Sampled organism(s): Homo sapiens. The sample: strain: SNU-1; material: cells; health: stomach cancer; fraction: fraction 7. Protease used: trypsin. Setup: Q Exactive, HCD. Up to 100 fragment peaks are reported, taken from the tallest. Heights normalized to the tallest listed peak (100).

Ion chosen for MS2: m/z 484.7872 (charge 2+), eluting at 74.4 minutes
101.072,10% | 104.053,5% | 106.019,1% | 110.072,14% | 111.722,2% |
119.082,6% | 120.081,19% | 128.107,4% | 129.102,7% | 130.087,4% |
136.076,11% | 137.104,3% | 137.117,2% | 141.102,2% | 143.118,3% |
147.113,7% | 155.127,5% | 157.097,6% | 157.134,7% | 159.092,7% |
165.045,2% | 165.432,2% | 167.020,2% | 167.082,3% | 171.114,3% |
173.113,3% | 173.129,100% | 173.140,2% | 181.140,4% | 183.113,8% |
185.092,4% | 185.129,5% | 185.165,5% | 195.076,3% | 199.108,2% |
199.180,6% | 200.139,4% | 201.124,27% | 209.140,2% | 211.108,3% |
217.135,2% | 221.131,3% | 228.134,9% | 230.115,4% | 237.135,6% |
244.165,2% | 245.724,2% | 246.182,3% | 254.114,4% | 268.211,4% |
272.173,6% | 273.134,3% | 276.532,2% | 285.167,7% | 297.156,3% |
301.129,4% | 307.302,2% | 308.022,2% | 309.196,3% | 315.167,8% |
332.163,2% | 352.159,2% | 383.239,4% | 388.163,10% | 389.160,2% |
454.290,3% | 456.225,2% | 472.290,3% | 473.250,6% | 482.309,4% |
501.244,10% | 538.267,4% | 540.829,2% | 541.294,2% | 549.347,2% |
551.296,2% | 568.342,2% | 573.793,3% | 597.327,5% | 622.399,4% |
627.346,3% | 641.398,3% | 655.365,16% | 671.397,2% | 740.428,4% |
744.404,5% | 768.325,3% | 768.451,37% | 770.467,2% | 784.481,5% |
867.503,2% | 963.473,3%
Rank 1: TVISNWIK[Label:13C(6)15N(2)] [0.99]
Formula: C39[13C]6H73N9[15N]2O12
Monoisotopic mass: 967.5582 Da
Error: +1.7 ppm
Intensity explained: 44%
Bonds covered: 5 of 7
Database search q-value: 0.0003
Organism: Homo sapiens
Observed mass: 967.560 Da
Peak annotations: y1 155.13 | y2 268.21 | y3 454.29 | y5 655.37 | y6 768.45 | b2 201.12 | y1-H2O 137.12 | b2-H2O 183.11 | a2 173.13 | internal ISN-H2O 297.16 | internal ISN 315.17 | internal SNW 388.16 | internal ISNW 501.24 | imm. W 159.09